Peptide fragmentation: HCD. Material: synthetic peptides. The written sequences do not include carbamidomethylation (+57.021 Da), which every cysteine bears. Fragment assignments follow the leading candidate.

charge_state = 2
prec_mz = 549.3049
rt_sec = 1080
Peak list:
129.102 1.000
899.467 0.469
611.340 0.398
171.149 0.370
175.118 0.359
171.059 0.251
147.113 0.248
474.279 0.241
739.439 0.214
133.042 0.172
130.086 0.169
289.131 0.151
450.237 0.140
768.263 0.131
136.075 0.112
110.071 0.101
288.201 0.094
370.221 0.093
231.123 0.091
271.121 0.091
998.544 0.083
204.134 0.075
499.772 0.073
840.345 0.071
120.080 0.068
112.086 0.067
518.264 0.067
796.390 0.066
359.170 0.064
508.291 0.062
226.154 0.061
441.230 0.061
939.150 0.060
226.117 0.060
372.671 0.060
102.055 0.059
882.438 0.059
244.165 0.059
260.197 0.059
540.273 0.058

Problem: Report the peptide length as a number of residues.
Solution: Residues: 8.

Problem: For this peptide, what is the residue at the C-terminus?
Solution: The residue is arginine (R).

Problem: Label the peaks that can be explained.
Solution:
  110.071 imm H
  112.086 imm R-NH3
  133.042 imm C(cam)
  171.149 a2
  175.118 y1
  288.201 y2
  289.131 int CK
  359.170 b3
  370.221 y5++
  450.237 y6++
  474.279 y3
  499.772 y7++
  611.340 y4
  739.439 y5
  882.438 y6-NH3
  899.467 y6
  998.544 y7

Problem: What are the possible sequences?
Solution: VVCKHWLR 99%

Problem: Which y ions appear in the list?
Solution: y1, y2, y3, y4, y5, y6 and y7.

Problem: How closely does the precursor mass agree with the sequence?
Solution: The calculated m/z equals 549.3055; accordingly, the error equals -1.1 ppm.